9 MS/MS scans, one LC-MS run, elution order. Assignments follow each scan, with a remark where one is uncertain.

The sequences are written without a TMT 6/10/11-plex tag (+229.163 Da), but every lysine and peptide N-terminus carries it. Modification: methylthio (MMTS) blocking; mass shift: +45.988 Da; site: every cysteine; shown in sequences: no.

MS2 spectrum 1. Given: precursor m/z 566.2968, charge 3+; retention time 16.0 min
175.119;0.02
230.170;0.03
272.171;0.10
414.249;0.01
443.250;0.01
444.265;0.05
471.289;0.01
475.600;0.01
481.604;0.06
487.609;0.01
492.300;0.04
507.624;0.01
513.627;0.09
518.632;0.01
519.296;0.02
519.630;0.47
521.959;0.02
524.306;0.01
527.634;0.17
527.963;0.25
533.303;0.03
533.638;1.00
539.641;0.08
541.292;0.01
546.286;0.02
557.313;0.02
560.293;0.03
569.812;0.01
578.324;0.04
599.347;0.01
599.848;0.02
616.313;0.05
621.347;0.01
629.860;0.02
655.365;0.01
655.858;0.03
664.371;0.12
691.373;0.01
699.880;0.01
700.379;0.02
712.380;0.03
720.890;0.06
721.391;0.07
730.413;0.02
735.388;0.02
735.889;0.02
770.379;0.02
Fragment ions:
175.119 → y1
230.170 → intact tag
272.171 → y2
414.249 → y5-H3PO4²⁺
444.265 → b2
492.300 → y6-H3PO4²⁺
533.638 → p-H3PO4³⁺
541.292 → y6²⁺
560.293 → p-H2O³⁺
578.324 → y8-H3PO4²⁺
616.313 → b4
621.347 → b7-NH3²⁺
629.860 → b7²⁺
664.371 → b8-H3PO4²⁺
First choice: VDGDREKS[Phospho]PR - 99%

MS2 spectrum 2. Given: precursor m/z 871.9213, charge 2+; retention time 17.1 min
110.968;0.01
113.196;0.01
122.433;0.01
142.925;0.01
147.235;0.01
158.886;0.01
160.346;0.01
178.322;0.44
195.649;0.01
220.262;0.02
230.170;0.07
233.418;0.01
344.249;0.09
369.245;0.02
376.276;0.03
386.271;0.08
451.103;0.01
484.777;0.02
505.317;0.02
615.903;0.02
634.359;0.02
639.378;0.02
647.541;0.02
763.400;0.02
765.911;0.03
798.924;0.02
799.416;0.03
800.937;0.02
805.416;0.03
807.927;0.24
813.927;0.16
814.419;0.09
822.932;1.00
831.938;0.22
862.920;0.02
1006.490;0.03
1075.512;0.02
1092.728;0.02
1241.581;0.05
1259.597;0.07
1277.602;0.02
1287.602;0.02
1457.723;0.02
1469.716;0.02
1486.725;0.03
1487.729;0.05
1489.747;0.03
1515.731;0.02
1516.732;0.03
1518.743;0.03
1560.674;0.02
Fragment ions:
230.170 → intact tag
376.276 → y1
386.271 → b1
505.317 → y2
634.359 → y3
639.378 → b4-H3PO4
763.400 → y4
822.932 → p-H3PO4²⁺
862.920 → p-H2O²⁺
1006.490 → y7
1075.512 → y8-H3PO4
1259.597 → y10-H3PO4
First choice: RPSS[Phospho]GGEEEEK - 75%; alternatively RPS[Phospho]SGGEEEEK - 25%

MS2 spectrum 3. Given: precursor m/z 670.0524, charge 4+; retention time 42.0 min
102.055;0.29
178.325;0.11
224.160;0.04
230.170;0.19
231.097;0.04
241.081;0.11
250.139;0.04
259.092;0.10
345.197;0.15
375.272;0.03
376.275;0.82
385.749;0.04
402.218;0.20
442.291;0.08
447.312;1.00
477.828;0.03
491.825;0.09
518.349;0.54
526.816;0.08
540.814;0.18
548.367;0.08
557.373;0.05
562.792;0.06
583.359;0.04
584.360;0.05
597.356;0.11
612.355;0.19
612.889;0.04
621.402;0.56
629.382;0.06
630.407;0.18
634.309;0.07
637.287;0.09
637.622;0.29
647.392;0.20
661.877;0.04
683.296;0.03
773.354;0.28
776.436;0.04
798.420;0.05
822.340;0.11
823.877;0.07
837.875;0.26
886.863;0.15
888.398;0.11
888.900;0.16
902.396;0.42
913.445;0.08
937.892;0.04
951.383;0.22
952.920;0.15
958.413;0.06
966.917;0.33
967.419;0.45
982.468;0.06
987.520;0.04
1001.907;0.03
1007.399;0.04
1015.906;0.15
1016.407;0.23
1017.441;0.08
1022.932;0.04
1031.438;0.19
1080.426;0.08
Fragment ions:
102.055 → immonium E
224.160 → y2²⁺
230.170 → intact tag
231.097 → internal EE-CO
241.081 → internal EE-H2O
259.092 → internal EE
345.197 → b1
376.275 → y1
402.218 → b2
447.312 → y2
518.349 → y3
584.360 → a4
612.355 → b4
629.382 → y4-H2O
634.309 → b10-H3PO4²⁺
647.392 → y4
683.296 → b10²⁺
773.354 → b12-H3PO4²⁺
776.436 → y5
798.420 → b6
822.340 → b12²⁺
837.875 → b13-H3PO4²⁺
886.863 → b13²⁺
902.396 → b14-H3PO4²⁺
913.445 → b7
951.383 → b14²⁺
966.917 → b15-H3PO4²⁺
967.419 → b15-H3PO4²⁺ 13C
982.468 → b8-H3PO4
1007.399 → b15-NH3²⁺
1015.906 → b15²⁺
1016.407 → b15²⁺ 13C
1031.438 → b16-H3PO4²⁺
First choice: DGPLGEDS[Phospho]ERYDEEEEAAK - 99%

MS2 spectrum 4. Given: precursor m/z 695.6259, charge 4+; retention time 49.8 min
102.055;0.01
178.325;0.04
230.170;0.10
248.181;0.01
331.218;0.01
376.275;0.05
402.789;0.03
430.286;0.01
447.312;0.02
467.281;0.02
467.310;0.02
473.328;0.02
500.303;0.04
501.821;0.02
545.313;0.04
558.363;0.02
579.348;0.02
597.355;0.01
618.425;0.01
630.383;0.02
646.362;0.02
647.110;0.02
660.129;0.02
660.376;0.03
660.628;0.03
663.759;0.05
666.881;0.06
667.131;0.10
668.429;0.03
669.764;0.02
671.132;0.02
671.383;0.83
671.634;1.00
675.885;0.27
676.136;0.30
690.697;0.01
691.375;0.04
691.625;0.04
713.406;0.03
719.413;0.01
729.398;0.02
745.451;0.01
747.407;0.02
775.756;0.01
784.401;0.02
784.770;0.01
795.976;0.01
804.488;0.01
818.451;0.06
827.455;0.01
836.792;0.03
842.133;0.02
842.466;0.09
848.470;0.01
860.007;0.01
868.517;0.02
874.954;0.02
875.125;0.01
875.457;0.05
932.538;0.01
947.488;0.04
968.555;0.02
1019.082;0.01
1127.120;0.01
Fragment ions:
102.055 → immonium E
230.170 → intact tag
331.218 → b1
376.275 → y1
402.789 → y3²⁺
430.286 → b2
467.310 → y4²⁺
501.821 → y5-H3PO4²⁺
545.313 → b3
558.363 → y6-H3PO4²⁺
646.362 → b4
671.132 → p-H3PO4⁴⁺
691.375 → p-NH3⁴⁺
691.625 → p-NH3⁴⁺ 13C
719.413 → a5
729.398 → b5-H2O
747.407 → b5
818.451 → b6
874.954 → b14-H3PO4²⁺
932.538 → y12-H3PO4²⁺
947.488 → b7
First choice: TVDTTAEQTSFRIS[Phospho]EAKK - 85%; alternatively anything else - 15%

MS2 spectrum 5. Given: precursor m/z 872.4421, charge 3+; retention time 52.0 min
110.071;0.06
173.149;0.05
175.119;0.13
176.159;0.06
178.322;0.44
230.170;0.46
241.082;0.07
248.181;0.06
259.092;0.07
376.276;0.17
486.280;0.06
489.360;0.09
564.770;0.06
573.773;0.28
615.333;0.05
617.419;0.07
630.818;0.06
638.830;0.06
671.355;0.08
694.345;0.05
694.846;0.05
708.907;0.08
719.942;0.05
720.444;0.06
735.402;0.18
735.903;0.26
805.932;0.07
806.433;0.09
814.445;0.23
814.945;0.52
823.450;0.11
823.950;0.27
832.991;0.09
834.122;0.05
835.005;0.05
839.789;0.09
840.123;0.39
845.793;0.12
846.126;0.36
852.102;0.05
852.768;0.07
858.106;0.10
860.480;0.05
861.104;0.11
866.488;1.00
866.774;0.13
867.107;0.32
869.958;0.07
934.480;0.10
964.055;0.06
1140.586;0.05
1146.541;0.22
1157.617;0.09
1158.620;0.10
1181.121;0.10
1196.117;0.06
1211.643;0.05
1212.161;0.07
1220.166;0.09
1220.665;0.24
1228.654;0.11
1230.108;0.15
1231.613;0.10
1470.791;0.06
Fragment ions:
175.119 → y1
230.170 → intact tag
486.280 → y5²⁺
564.770 → b7-H2O²⁺
573.773 → b7²⁺
694.345 → b9²⁺
694.846 → b9²⁺ 13C
735.402 → y10²⁺
735.903 → y10²⁺ 13C
839.789 → p-H3PO4³⁺
866.774 → p-NH3³⁺
867.107 → p-NH3³⁺ 13C
1140.586 → y7-NH3
1146.541 → b7
1157.617 → y7
1158.620 → y7 13C
1228.654 → y8
First choice: TRY[Phospho]TVTDLQAGEEYKFR - 85%; alternatively anything else - 15%

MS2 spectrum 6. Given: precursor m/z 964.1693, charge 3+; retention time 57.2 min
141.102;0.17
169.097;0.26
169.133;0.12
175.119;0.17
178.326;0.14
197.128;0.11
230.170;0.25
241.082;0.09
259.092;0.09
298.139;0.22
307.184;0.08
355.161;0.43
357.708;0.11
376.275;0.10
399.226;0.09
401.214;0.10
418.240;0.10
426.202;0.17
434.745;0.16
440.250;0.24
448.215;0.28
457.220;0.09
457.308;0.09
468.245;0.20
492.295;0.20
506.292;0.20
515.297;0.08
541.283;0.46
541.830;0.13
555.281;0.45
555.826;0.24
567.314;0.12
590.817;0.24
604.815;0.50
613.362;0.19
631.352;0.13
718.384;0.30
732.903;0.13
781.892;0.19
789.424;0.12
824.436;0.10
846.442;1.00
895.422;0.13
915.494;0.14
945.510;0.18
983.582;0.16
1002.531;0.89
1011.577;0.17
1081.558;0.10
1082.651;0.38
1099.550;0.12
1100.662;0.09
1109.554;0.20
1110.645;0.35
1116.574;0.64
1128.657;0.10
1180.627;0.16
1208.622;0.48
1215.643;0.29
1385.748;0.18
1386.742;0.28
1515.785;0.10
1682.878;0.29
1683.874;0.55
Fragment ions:
141.102 → internal PA-CO
169.097 → internal PA
169.133 → internal PV-CO
175.119 → y1
197.128 → internal PV
230.170 → intact tag
298.139 → internal PAE
307.184 → b4-H3PO4²⁺
355.161 → internal PAEG
357.708 → b5-H3PO4²⁺
399.226 → internal TTPV
401.214 → y4-NH3
418.240 → y4
448.215 → b6-H2O²⁺
457.220 → b6²⁺
457.308 → b2
468.245 → internal PAEGL
506.292 → b8-H3PO4²⁺
555.281 → b8²⁺
555.826 → b9-H3PO4²⁺
567.314 → internal PAEGLV
604.815 → b9²⁺
613.362 → b4-H3PO4
631.352 → y7
718.384 → y8
732.903 → b13-H3PO4²⁺
781.892 → b13²⁺
789.424 → y9
846.442 → y10
895.422 → b6-H2O
945.510 → y11
1002.531 → y12
1011.577 → b8-H3PO4
1081.558 → a8
1099.550 → y13-NH3
1109.554 → b8
1110.645 → b9-H3PO4
1116.574 → y13
1180.627 → a9
1208.622 → b9
1215.643 → y14
1385.748 → y16
1386.742 → y16 13C
1682.878 → y19
1683.874 → y19 13C
First choice: ARSS[Phospho]TTPVVPAEGLVNGVGASGGVSGVR - 60%; alternatively ARS[Phospho]STTPVVPAEGLVNGVGASGGVSGVR - 35%

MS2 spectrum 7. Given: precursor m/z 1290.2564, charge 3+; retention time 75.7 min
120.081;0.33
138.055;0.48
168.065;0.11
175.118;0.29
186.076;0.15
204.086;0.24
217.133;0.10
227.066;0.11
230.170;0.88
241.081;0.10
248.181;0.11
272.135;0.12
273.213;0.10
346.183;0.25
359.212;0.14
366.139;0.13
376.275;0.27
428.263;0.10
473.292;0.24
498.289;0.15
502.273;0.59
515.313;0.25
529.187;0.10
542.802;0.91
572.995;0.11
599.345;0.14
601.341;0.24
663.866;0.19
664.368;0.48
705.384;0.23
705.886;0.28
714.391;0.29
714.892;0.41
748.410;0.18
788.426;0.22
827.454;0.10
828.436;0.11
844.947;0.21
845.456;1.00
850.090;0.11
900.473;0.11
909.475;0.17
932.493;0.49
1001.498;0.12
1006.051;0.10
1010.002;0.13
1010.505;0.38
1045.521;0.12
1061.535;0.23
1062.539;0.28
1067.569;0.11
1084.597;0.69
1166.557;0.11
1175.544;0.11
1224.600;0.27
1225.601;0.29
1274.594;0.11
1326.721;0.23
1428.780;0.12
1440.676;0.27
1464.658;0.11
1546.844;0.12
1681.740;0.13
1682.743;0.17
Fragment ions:
120.081 → immonium F
175.118 → y1
230.170 → intact tag
272.135 → y2-NH3
346.183 → y3
359.212 → b1
498.289 → b2-NH3
502.273 → y5
515.313 → b2
542.802 → b7²⁺
599.345 → b8²⁺
601.341 → y6
663.866 → b9²⁺
705.384 → b10-H2O²⁺
705.886 → b10-H2O²⁺ 13C
714.391 → b10²⁺
714.892 → b10²⁺ 13C
748.410 → y7
828.436 → y8-NH3
844.947 → b12²⁺
845.456 → y8
932.493 → y9
1001.498 → b16-NH3²⁺
1010.002 → b16²⁺
1045.521 → b17²⁺
1061.535 → y10
1062.539 → y10 13C
1067.569 → b7-NH3
1084.597 → b7
1224.600 → y11
1225.601 → y11 13C
1326.721 → b9
1440.676 → y13
1681.740 → y16-H3PO4
1682.743 → y16-H3PO4 13C
First choice: ERPPFIDLETFNAGSDAGS[Phospho]DSEYESPFVGVGNR - 90%; alternatively ERPPFIDLETFNAGSDAGSDS[Phospho]EYESPFVGVGNR - 5%

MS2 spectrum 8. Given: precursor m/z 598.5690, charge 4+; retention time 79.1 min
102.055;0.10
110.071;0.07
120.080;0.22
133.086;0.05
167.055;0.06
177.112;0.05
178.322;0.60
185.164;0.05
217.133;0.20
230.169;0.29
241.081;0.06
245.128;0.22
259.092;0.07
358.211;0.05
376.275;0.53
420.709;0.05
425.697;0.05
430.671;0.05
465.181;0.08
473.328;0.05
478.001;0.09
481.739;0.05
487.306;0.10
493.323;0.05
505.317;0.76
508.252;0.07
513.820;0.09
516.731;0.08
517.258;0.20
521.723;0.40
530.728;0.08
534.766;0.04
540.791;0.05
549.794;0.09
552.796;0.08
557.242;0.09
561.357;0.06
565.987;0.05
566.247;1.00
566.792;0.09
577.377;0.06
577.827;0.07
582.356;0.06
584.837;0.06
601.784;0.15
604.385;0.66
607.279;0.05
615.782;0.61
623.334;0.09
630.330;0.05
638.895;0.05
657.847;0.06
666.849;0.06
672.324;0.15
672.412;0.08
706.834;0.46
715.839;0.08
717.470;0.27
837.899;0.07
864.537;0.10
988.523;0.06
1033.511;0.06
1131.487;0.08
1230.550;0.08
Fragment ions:
102.055 → immonium E
120.080 → immonium F
217.133 → internal PF-CO
230.169 → intact tag
245.128 → internal PF
358.211 → internal PFL
376.275 → y1
430.671 → b5²⁺
465.181 → b6-H2O²⁺
481.739 → b7-H3PO4²⁺
487.306 → y2-H2O
505.317 → y2
517.258 → b8-H3PO4²⁺
521.723 → b7-H2O²⁺
530.728 → b7²⁺
557.242 → b8-H2O²⁺
566.247 → b8²⁺
566.792 → b9-H3PO4²⁺
604.385 → y3
607.279 → b3-NH3
615.782 → b9²⁺
623.334 → b10-H3PO4²⁺
666.849 → b11-H3PO4²⁺
672.324 → b10²⁺
706.834 → b11-H2O²⁺
715.839 → b11²⁺
717.470 → y4
837.899 → b13²⁺
864.537 → y5
1033.511 → b8-H3PO4
1131.487 → b8
1230.550 → b9
First choice: RAS[Phospho]SCSLAVISPFLVEK - 45%; alternatively RASS[Phospho]CSLAVISPFLVEK - 40%; alternatively RASSCS[Phospho]LAVISPFLVEK - 10%

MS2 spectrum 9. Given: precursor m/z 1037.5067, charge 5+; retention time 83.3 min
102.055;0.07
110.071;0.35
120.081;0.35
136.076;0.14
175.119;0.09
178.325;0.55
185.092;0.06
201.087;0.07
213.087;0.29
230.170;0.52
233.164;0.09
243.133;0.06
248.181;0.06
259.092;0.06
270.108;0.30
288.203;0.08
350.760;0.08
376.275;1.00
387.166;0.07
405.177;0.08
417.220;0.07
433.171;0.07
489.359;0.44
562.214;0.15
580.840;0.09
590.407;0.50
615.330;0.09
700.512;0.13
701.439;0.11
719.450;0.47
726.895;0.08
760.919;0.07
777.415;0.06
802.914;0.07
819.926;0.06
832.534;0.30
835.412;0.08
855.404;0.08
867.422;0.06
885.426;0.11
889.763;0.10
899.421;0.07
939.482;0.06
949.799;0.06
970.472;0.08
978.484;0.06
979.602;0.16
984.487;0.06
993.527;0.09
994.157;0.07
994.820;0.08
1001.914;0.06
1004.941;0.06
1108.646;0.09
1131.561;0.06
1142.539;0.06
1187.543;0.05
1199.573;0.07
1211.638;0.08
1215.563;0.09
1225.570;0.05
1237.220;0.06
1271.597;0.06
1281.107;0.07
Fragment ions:
102.055 → immonium E
110.071 → immonium H
120.081 → immonium F
136.076 → immonium Y
185.092 → internal DP-CO
201.087 → internal AE
213.087 → internal DP
230.170 → intact tag
243.133 → internal LE
259.092 → internal EE
270.108 → internal PDG
350.760 → b2²⁺
376.275 → y1
433.171 → internal PDGY
489.359 → y2
562.214 → internal PDGYE
590.407 → y3
700.512 → b2
701.439 → y4-H2O
719.450 → y4
832.534 → y5
979.602 → y6
1108.646 → y7
1187.543 → b15-NH3²⁺
1281.107 → b17²⁺
First choice: LKPES[Phospho]MYETWEDDLDGIHIVAFAEEADPDGYEFLETLK - 35%; alternatively LKPESMY[Phospho]ETWEDDLDGIHIVAFAEEADPDGYEFLETLK - 10%; alternatively LKPESMYET[Phospho]WEDDLDGIHIVAFAEEADPDGYEFLETLK - 10%; alternatively anything else - 45%

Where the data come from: The sample analysed here came from Mus musculus. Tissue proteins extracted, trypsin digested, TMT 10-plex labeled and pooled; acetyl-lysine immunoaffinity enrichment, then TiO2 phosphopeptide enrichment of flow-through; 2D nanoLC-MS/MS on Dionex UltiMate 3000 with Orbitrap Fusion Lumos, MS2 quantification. Recorded for this sample: strain: C57BL/6J; material: quadriceps muscle; extract: TiO2 phosphopeptide enrichment (acetyl-lysine flow-through); sex: female; mixed groups: young, aged, aged + Corylin, pooled reference. Proteins were subjected to digestion with trypsin. Run on Orbitrap Fusion Lumos.